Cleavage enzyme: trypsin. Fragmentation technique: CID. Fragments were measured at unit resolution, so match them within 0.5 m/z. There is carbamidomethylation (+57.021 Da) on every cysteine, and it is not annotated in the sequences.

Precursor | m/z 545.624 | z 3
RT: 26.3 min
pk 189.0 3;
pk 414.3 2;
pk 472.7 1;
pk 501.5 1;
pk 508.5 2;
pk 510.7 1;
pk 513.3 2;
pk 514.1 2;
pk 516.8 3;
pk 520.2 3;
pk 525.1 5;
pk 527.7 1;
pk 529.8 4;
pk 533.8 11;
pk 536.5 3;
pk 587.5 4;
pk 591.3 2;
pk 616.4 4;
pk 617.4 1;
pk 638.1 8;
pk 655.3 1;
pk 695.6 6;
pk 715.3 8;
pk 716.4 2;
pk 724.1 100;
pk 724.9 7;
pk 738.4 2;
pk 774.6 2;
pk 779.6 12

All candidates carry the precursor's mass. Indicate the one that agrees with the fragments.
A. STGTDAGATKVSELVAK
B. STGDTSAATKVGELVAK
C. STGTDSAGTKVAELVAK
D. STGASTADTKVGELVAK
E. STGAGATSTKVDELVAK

(B)

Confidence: 99%
Ion assignments: 616.4 (y6), 587.5 (y12²⁺), 638.1 (y13²⁺), 695.6 (y14²⁺), 724.1 (y15²⁺), 774.6 (y16²⁺), 516.8 (y16³⁺), 189.0 (b2), 529.8 (b12-H2O²⁺), 617.4 (y6+i)